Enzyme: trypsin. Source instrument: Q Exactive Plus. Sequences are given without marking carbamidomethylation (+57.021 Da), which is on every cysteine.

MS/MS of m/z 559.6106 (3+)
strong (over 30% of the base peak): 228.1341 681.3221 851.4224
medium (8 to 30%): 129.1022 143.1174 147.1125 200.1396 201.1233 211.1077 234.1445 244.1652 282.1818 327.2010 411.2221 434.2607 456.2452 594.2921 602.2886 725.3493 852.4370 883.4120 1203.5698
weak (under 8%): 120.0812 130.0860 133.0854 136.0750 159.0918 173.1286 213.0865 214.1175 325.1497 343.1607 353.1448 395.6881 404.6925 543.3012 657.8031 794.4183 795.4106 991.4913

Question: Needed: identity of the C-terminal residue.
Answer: K, that is, lysine.

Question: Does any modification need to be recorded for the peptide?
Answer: Negative.

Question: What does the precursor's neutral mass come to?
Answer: With 1.00728 as the proton mass, (m/z − 1.00728) × 3 = 1675.810 Da.

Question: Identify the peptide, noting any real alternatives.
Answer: LNVEPDGTGLSCSLSK
Reliability: near certain, 99%

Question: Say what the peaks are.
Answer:
y6: 681.3221
b2: 228.1341
y8: 851.4224
y5: 594.2921
y12-18^2: 602.2886
y2: 234.1445
y1: 147.1125
y1-18: 129.1022
y4: 434.2607
b4: 456.2452
LS internal: 201.1233
y12-18: 1203.5698
b9: 883.4120
b3: 327.2010
b2-17: 211.1077
a2: 200.1396
b7: 725.3493
NV internal: 214.1175
PD internal: 213.0865
NVE internal: 343.1607
LS-28 internal: 173.1286
y10-18: 991.4913
y1-17: 130.0860
NVE-18 internal: 325.1497

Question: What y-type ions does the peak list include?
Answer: y1, y2, y4, y5, y6 and y8.

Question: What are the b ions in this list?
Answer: b2, b3, b4, b7 and b9.

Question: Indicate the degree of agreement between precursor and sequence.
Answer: Since the calculated m/z is 559.6102, the error works out to +0.8 ppm.

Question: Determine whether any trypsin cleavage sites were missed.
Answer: There are none.